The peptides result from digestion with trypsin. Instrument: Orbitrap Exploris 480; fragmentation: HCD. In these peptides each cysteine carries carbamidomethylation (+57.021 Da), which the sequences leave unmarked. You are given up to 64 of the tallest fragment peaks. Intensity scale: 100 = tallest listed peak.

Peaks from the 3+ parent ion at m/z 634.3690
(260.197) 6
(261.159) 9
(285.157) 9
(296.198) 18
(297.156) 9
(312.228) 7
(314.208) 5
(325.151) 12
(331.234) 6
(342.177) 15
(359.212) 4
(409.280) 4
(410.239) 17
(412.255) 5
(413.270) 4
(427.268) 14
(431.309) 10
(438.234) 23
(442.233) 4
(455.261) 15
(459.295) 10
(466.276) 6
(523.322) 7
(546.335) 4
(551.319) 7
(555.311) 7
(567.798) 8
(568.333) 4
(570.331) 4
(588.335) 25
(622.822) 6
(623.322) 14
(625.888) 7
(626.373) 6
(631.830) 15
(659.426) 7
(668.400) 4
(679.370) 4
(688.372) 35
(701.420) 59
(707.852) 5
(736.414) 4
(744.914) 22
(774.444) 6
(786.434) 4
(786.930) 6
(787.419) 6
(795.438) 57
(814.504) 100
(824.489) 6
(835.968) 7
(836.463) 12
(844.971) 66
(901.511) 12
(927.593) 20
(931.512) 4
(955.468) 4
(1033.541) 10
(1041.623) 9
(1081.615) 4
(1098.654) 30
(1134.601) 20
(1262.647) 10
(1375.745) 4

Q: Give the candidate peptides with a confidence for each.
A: VLVTLLQTMQDLDKKR
Estimated confidence: 99%

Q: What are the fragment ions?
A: 844.97 y14²⁺; 795.44 y13²⁺; 688.37 y11²⁺; 744.91 y12²⁺; 1134.60 y9; 296.20 internal LVT-H2O; 631.83 y10²⁺; 623.32 y10-NH3²⁺; 836.46 y14-NH3²⁺; 901.51 y15²⁺; 431.31 y3; 1033.54 y8; 1262.65 y10; 567.80 y9²⁺; 835.97 y14-H2O²⁺; 659.43 y5; 312.23 b3; 786.93 y13-NH3²⁺; 622.82 y10-H2O²⁺; 774.44 y6; 314.21 internal LVT; 786.43 y13-H2O²⁺; 413.27 b4; 546.34 y4; 1375.75 y11; 679.37 y11-H2O²⁺
Apparently also in the isolation window: GLGNILLEQALK/2 at m/z 634.88, with 260.20 y2; 331.23 y3; 342.18 b4; 455.26 b5; 459.30 y4; 588.34 y5; 701.42 y6; 814.50 y7; 927.59 y8; 1041.62 y9; 1098.65 y10